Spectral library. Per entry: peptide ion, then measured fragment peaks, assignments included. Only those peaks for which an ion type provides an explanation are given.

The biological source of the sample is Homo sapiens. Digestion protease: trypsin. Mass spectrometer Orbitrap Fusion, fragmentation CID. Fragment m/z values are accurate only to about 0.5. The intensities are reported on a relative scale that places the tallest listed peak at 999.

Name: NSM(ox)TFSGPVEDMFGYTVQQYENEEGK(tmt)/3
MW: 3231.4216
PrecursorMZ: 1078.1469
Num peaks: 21
433.20 876 y2
562.22 437 y3
677.30 439 y9(2+)
691.20 305 y4
805.37 543 y5
859.06 448 y12(2+)
887.46 999 y13(2+)
934.40 775 y6
960.85 318 y14(2+)
1026.93 491 y15(2+)
1038.42 397 a10
1066.34 720 b10
1067.34 386 b10 13C
1097.37 563 y7
1148.90 852 y17(2+)
1214.93 352 b21(2+)
1275.22 821 y20(2+)
1318.83 681 y21(2+)
1442.46 356 y23(2+) or b13-NH3
1459.43 470 b13
1679.57 524 b15
Reliability: 85%
Also possible: NSMTFSGP(ox)VEDMFGYTVQQYENEEGK(tmt) (prob. 10%)

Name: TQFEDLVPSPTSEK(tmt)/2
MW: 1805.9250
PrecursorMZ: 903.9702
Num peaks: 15
376.08 30 y1
603.17 31 b5-H2O
604.24 47 b5-NH3
716.31 51 b6-H2O
717.35 55 b6-NH3
718.23 31 b6-NH3 13C
734.24 60 b6
805.38 43 a7
815.31 143 b7-H2O
816.31 212 b7-NH3
817.29 100 b7-NH3 13C
833.35 432 b7
877.51 47 y6
974.45 999 y7
1073.47 92 y8
Reliability: 99%

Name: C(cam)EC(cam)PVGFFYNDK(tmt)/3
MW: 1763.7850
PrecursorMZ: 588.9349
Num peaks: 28
303.19 72 y3(2+)
376.25 677 y1
377.18 123 y1 13C
384.75 265 y4(2+)
425.70 263 b7(2+)
449.95 399 b3
450.83 60 b3 13C
458.39 999 y5(2+)
474.26 106 y2-NH3
491.24 313 y2
492.18 77 y2 13C
531.97 76 y6(2+)
551.33 211 y7-H2O(2+)
560.09 116 y7(2+)
580.45 430 b9(2+)
583.26 361 p-H2O(3+)
605.27 505 y3
606.34 250 y3 13C
638.23 107 b10(2+)
646.14 163 b5
658.43 95 y9(2+)
695.37 108 b11(2+)
703.15 227 b6
704.25 111 b6 13C
751.35 195 y4-NH3
768.47 207 y4
850.26 608 b7
997.37 244 b8
Reliability: 99%

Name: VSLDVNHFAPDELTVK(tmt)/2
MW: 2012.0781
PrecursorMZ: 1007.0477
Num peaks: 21
376.24 173 y1
689.38 146 y4
693.59 136 y10(2+)
750.61 146 y11(2+)
765.28 205 b7
766.26 109 b7 13C
800.40 230 y5-H2O or y12(2+)
818.49 295 y5
819.52 150 y5 13C
895.46 187 b8-NH3
912.41 280 b8
966.36 158 b9-NH3
967.40 117 b9-NH3 13C
983.49 587 b9
1030.55 999 y7
1031.52 791 y7 13C
1101.55 635 y8
1195.55 150 b11
1248.66 384 y9
1385.75 97 y10
1620.71 132 b15-NH3
Reliability: 99%

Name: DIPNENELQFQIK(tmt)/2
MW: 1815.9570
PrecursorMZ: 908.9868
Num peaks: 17
376.21 76 y1
489.32 54 y2
617.44 58 y3
764.42 70 y4
794.93 999 y11(2+)
892.56 67 y5
893.54 10 y5 13C
899.90 24 p-H2O(2+)
925.35 15 b8
1005.49 38 y6
1053.46 39 b9
1134.63 23 y7
1200.51 31 b10
1248.64 37 y8
1328.49 31 b11
1441.58 99 b12
1442.56 13 b12 13C
Reliability: 99%